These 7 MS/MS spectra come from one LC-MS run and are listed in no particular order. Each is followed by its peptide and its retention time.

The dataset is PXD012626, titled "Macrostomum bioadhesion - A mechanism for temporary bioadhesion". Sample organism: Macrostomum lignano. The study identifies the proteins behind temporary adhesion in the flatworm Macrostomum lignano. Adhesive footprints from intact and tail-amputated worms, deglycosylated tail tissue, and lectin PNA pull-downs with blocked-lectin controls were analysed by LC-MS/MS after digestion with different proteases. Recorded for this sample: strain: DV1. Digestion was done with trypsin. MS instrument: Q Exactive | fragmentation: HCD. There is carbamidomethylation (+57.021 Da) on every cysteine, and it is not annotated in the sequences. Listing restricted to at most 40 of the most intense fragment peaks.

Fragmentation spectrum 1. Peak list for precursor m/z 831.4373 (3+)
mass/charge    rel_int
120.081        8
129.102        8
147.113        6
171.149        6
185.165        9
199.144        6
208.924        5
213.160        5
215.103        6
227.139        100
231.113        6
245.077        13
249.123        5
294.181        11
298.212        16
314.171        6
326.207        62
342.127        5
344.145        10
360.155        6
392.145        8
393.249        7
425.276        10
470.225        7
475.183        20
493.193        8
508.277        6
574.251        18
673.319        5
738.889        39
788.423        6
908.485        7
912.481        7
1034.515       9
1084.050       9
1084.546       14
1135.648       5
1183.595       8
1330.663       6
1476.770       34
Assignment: [Acetyl]-ALVVDEFTVPEDKVNSAKDVFK - confident
Peak labels:
ion	m/z
F immonium	120.08
y1-H2O	129.10
y1	147.11
int(LV-CO)	185.17
a2	199.14
int(LV)	213.16
int(VD)	215.10
b2	227.14
int(FT-H2O)	231.11
int(DE)	245.08
int(FT)	249.12
y2	294.18
a3	298.21
int(VVD)	314.17
b3	326.21
int(PED)	342.13
int(VDE)	344.15
int(DEF)	392.15
y3	393.25
b4	425.28
int(PEDK)	470.23
int(DEFT)	493.19
y4	508.28
y13(2+)	738.89
y14(2+)	788.42
y8	908.49
y16(2+)	912.48
y18(2+)	1034.52
y19(2+)	1084.05
y19(2+) 13C	1084.55
y10	1135.65
y13	1476.77
RT: 54.8 min

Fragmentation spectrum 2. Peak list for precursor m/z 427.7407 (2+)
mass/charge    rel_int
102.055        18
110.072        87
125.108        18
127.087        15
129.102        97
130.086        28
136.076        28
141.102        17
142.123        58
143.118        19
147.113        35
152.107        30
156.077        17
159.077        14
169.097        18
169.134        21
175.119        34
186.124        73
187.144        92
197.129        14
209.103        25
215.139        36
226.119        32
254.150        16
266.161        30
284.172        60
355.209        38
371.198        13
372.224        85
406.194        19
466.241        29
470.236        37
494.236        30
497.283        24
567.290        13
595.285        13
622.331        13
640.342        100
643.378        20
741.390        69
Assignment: LTGIDAHK - confident
Peak labels:
ion	m/z
H immonium	110.07
y1-H2O	129.10
y1-NH3	130.09
y1	147.11
int(TG)	159.08
a2	187.14
b2-H2O	197.13
int(AH)	209.10
b2	215.14
b3-H2O	254.15
y2-H2O	266.16
y2	284.17
y3	355.21
y7(2+)	371.20
y4	470.24
y6-H2O	622.33
y6	640.34
y7	741.39
RT: 18.7 min

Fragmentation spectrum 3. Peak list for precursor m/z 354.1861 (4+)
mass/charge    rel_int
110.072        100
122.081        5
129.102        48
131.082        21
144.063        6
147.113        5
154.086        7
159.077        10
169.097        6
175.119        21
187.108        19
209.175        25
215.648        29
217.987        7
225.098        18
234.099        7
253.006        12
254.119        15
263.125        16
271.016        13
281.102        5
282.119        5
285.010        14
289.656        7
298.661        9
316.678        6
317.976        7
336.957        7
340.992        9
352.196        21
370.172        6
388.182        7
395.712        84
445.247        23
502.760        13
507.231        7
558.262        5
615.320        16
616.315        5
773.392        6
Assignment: HSGKDVSASDRVR - confident
Peak labels:
ion	m/z
H immonium	110.07
int(SA-CO)	131.08
int(SA)	159.08
int(VS-H2O)	169.10
y1	175.12
int(VS)	187.11
y3(2+)	215.65
b2	225.10
b5-H2O(2+)	254.12
b5(2+)	263.13
b3	282.12
y5(2+)	316.68
y6(2+)	352.20
int(SGKD)	388.18
y7(2+)	395.71
y8(2+)	445.25
y9(2+)	502.76
b5-H2O	507.23
y5-NH3	615.32
y7-NH3	773.39
RT: 12.9 min

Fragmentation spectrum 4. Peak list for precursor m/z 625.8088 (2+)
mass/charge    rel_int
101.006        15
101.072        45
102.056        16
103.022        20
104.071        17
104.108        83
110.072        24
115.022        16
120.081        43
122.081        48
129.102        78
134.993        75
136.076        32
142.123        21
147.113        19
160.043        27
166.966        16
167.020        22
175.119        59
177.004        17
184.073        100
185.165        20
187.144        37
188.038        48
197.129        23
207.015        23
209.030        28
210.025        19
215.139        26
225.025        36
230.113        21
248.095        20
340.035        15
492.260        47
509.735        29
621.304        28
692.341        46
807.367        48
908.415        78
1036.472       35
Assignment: LTQTDAESVMR - confident
Peak labels:
ion	m/z
Q immonium	101.07
E immonium	102.06
y1	175.12
a2	187.14
b2-H2O	197.13
b2	215.14
y4	492.26
y9-H2O(2+)	509.74
y5	621.30
y6	692.34
y7	807.37
y8	908.42
y9	1036.47
RT: 29.3 min

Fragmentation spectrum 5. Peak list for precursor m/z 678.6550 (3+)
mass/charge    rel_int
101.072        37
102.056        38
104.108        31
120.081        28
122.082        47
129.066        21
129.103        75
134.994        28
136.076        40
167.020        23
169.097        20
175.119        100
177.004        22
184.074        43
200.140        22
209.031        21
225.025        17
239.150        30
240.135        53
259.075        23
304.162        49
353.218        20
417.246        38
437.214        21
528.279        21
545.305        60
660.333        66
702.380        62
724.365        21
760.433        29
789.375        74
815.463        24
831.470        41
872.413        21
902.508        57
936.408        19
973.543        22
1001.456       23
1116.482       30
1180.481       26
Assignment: QKLEQNLDEM[Oxidation]EDQLER - confident
Peak labels:
ion	m/z
a1	101.07
E immonium	102.06
b2-H2O(2+)	120.08
y1	175.12
b2-H2O	239.15
b2-NH3	240.14
y2	304.16
b3-NH3	353.22
y3	417.25
y4-NH3	528.28
y4	545.31
y5	660.33
b6-NH3	724.37
y6	789.38
y7-CH4SO	872.41
y7	936.41
y8-CH4SO	1001.46
y9-CH4SO	1116.48
y9	1180.48
RT: 31.2 min

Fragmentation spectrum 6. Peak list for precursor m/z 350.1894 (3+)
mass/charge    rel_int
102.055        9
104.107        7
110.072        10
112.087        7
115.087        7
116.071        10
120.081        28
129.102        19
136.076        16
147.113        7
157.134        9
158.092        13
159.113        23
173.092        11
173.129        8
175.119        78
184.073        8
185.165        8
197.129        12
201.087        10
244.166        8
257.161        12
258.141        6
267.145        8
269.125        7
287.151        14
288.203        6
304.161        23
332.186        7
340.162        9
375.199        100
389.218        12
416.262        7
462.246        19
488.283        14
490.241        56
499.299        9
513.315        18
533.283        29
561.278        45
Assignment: FRGEALAER - confident
Peak labels:
ion	m/z
E immonium	102.06
R-NH3 immonium	112.09
F immonium	120.08
y1-NH3	158.09
int(EA-CO)	173.09
y1	175.12
int(EA)	201.09
b2-NH3	287.15
y2	304.16
y3	375.20
a4	462.25
y4	488.28
b4	490.24
a5	533.28
b5	561.28
RT: 23.3 min

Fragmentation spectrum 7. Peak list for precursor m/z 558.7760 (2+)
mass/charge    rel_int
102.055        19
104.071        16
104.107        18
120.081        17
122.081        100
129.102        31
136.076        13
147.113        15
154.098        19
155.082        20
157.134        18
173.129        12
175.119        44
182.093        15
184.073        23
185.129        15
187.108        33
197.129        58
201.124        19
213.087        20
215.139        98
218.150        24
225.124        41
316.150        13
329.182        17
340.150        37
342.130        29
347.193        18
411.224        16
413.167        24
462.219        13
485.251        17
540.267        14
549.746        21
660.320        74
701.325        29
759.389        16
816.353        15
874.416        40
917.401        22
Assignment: ELDVTPDEAK - confident
Peak labels:
ion	m/z
a1	102.06
y1-H2O	129.10
y1	147.11
y2-NH3	201.12
int(PD)	213.09
a2	215.14
y2	218.15
b2-H2O	225.12
int(DVT)	316.15
y3-H2O	329.18
b3-H2O	340.15
int(PDE)	342.13
y3	347.19
int(PDEA)	413.17
y4	462.22
y9-H2O(2+)	485.25
b5-H2O	540.27
y6	660.32
y7	759.39
y8	874.42
RT: 27.5 min